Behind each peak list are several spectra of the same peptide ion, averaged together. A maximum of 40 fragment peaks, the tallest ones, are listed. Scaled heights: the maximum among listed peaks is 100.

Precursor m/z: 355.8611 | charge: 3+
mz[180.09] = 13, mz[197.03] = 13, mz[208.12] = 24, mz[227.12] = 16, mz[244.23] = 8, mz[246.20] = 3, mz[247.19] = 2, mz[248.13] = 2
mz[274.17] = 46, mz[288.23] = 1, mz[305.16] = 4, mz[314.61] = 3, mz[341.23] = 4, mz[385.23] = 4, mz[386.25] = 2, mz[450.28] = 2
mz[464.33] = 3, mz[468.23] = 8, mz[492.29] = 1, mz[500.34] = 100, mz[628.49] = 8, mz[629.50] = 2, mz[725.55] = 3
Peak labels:
mz,ion
500.34,y4
274.17,y2
208.12,b2-H2O
628.49,y5
341.23,b3
385.23,y3-H2O
725.55,y6
629.50,y5 iso1
Sequences that fit:
1. QPDPKPEVR (near certain, 98%)
Formula: C46H76N14O15
Calculated mass: 1064.5615 Da
Share of listed intensity explained: 70%
Bonds covered: 4 of 8

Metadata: The sample derives from Zea mays. Fragmentation: HCD. MS2 resolution: low (0.5 m/z tolerance).